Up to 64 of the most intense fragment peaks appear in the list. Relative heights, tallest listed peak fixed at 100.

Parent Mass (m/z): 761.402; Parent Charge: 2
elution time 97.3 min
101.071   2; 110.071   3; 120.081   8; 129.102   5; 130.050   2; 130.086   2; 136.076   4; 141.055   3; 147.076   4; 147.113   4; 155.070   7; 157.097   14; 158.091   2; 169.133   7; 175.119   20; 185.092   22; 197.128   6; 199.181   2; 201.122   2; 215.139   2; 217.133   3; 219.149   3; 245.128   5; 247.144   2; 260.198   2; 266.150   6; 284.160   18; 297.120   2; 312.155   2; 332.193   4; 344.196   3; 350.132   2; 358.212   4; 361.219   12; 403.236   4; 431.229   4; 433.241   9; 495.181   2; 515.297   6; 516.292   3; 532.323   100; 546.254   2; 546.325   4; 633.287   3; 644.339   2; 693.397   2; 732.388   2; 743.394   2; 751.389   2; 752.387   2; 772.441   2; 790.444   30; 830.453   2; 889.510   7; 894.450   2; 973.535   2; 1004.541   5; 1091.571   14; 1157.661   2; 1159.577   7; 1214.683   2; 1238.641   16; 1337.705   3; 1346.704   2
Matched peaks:
m/z 101.071: imm Q
m/z 120.081: imm F
m/z 129.102: y1-H2O
m/z 130.086: y1-NH3
m/z 147.113: y1
m/z 157.097: a2
m/z 169.133: int(PV-CO)
m/z 185.092: b2
m/z 197.128: int(PV)
m/z 215.139: int(LT)
m/z 217.133: int(PF-CO)
m/z 219.149: int(VF-CO)
m/z 245.128: int(PF)
m/z 247.144: int(VF)
m/z 266.150: b3-H2O
m/z 284.160: b3
m/z 312.155: int(DVP)
m/z 332.193: y3
m/z 344.196: int(PVF)
m/z 350.132: int(FSD)
m/z 358.212: int(PFL)
m/z 403.236: a4
m/z 431.229: b4
m/z 433.241: y4
m/z 546.254: int(PVFSD)
m/z 546.325: y5
m/z 633.287: b6
m/z 644.339: int(PFLTGQ)
m/z 693.397: y6
m/z 772.441: y7-H2O
m/z 790.444: y7
m/z 889.510: y8
m/z 1004.541: y9
m/z 1091.571: y10
m/z 1238.641: y11
m/z 1337.705: y12
Best hit: SPVFSDVPFLTGQK, very high
Modifications: none | Molecular formula: C71H108N16O21 | Monoisotopic mass: 1520.7875 Da | Explained intensity: 53% | Bond coverage: 11 of 13 | Measured neutral mass: 1520.789 Da | Order not shown by the fragments: S1-P2, G12-Q13

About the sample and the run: Organism of origin: Homo sapiens. Sample details: material: ejaculated spermatozoa. The sample was digested using trypsin. Which fragmentation method? HCD.